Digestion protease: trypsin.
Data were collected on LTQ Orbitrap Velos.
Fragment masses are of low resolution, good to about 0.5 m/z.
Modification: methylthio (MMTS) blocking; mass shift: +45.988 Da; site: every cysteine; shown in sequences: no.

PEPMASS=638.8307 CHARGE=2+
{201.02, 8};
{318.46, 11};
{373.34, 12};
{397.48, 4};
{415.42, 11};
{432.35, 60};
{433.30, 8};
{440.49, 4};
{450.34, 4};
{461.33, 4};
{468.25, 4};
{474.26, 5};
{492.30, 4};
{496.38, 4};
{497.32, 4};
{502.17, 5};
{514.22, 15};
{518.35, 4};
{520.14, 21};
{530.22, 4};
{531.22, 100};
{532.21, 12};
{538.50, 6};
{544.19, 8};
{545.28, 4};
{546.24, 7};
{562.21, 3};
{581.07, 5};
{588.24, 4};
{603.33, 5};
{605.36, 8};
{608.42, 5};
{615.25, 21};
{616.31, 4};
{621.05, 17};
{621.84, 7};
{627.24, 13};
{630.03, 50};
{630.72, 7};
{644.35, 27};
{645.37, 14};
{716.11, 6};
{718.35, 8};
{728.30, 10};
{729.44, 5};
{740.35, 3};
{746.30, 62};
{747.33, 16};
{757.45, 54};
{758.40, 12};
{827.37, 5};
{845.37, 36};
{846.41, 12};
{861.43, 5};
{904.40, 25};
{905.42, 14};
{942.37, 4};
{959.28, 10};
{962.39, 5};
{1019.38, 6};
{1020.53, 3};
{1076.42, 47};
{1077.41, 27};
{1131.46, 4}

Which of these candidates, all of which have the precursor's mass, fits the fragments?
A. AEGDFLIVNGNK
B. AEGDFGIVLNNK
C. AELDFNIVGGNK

Final answer: A, AEGDFLIVNGNK. Counting the matched b and y ions gives 16 for A, 9 for B and 7 for C.

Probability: 99%
Interpreted peaks: {"432.35": "y4", "531.22": "y5", "644.35": "y6", "757.45": "y7", "904.40": "y8", "1019.38": "y9", "1076.42": "y10", "603.33": "y11^2+", "201.02": "b2", "520.14": "b5", "746.30": "b7", "845.37": "b8", "959.28": "b9", "514.22": "y5-NH3", "627.24": "y6-NH3", "740.35": "y7-NH3", "502.17": "b5-H2O", "615.25": "b6-H2O", "728.30": "b7-H2O", "827.37": "b8-H2O", "942.37": "b9-NH3", "718.35": "a7", "630.03": "p-H2O^2+", "433.30": "y4 13C", "532.21": "y5 13C", "616.31": "b6-H2O 13C", "645.37": "y6 13C", "729.44": "b7-H2O 13C", "747.33": "b7 13C", "758.40": "y7 13C", "846.41": "b8 13C", "905.42": "y8 13C", "1020.53": "y9 13C", "1077.41": "y10 13C"}